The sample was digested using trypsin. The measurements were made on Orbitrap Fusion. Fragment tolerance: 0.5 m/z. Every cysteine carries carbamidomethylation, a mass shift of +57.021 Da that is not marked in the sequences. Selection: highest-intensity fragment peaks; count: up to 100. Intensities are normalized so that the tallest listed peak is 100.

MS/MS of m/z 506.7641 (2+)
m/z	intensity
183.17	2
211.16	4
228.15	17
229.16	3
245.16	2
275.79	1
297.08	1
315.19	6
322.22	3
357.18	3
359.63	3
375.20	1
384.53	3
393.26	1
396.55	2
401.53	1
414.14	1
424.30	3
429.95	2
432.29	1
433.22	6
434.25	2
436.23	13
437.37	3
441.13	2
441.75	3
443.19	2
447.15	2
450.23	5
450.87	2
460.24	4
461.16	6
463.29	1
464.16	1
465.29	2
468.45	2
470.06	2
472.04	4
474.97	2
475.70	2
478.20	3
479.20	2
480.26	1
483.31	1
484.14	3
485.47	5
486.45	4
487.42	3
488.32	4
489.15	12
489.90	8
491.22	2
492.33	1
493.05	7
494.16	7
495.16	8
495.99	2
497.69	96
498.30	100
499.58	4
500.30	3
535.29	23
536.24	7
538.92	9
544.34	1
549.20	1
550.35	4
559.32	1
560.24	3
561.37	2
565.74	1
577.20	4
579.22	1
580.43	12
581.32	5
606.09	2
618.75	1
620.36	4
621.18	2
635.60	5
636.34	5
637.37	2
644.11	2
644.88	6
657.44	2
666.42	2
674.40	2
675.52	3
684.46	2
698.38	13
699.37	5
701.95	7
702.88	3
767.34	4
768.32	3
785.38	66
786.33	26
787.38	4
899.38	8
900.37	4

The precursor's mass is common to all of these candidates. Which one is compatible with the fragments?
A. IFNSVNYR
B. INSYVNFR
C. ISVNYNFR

B (INSYVNFR). Matched b and y ions per candidate: 6 for A, 12 for B and 7 for C.

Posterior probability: 0.99
Peak assignments: 322.22 (y2+), 436.23 (y3+), 535.29 (y4+), 698.38 (y5+), 785.38 (y6+), 899.38 (y7+), 228.15 (b2+), 315.19 (b3+), 478.20 (b4+), 767.34 (y6-H2O+), 211.16 (b2-NH3+), 460.24 (b4-H2O+), 461.16 (b4-NH3+), 560.24 (b5-NH3+), 497.69 (precursor-H2O++), 437.37 (y3+ M+1), 536.24 (y4+ M+1), 699.37 (y5+ M+1), 786.33 (y6+ M+1), 900.37 (y7+ M+1)